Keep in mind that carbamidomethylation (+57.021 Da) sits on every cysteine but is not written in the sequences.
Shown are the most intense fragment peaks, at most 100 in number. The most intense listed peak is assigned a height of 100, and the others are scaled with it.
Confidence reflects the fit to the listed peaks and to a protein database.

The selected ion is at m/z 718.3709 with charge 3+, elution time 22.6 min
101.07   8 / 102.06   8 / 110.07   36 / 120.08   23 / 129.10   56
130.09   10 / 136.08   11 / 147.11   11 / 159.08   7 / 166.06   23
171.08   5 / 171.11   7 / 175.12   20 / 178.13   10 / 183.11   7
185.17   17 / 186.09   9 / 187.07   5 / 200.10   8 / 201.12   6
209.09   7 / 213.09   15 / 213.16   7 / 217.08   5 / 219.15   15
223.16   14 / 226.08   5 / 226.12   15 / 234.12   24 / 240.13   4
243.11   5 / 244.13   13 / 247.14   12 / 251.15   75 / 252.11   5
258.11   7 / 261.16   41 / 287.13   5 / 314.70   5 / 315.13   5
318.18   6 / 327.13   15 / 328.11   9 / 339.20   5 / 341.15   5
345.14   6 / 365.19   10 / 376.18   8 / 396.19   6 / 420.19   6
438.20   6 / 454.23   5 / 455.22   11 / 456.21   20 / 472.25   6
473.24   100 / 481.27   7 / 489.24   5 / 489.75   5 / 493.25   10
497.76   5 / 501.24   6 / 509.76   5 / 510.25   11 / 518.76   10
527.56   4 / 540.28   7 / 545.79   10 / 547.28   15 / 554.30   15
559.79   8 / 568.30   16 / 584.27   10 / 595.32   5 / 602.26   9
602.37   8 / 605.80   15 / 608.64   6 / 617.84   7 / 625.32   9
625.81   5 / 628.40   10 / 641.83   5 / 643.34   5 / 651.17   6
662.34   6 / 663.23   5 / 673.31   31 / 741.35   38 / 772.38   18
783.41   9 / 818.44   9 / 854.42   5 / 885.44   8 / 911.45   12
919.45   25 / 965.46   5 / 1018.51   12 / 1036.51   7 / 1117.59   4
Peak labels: {"immonium Q": 101.07, "immonium E": 102.06, "immonium H": 110.07, "immonium F": 120.08, "y1-H2O": 129.10, "y1-NH3": 130.09, "y1": 147.11, "int. TG": 159.08, "int. VA": 171.11, "int. GQ": 186.09, "int. PD": 213.09, "int. VF-CO": 219.15, "a2": 223.16, "int. NQ": 243.11, "y2-NH3": 244.13, "int. VF": 247.14, "b2": 251.15, "int. HN": 252.11, "int. QE": 258.11, "y2": 261.16, "int. TGQ": 287.13, "int. GQE": 315.13, "int. FVA": 318.18, "int. PDN": 327.13, "b3": 365.19, "y3": 376.18, "b8++": 454.23, "y4-H2O": 455.22, "y4-NH3": 456.21, "int. NQKT": 472.25, "y4": 473.24, "b4": 493.25, "y9-NH3++": 501.24, "y9++": 509.76, "b9-NH3++": 510.25, "b9++": 518.76, "b10-NH3++": 559.79, "b10++": 568.30, "y5-H2O": 584.27, "b11++": 617.84, "y6": 673.31, "y7": 772.38, "y8": 919.45, "y9": 1018.51, "b9": 1036.51, "y10": 1117.59}
ID: LHNQKTGQEVVFVAEPDNK
Estimated probability: 0.99
Mods: none | Chemical formula: C94H149N27O31 | Calculated monoisotopic mass: 2152.0913 Da | Mass error: -0.2 ppm | Intensity explained: 61% | Protein match: Dolichyl-diphosphooligosaccharide--protein glycosyltransferase subunit 2 (RPN2, P04844) | Location: 438-456 | Species: Homo sapiens | Precursor neutral mass: 2152.091 Da | Residues the ladder does not order: L1-H2, K5-Q8, A14-E15

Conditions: Origin (species): Homo sapiens. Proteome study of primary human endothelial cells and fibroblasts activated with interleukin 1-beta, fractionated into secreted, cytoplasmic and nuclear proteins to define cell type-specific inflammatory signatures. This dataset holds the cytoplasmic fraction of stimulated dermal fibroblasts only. Protein digestion was performed with trypsin. Acquired with HCD fragmentation.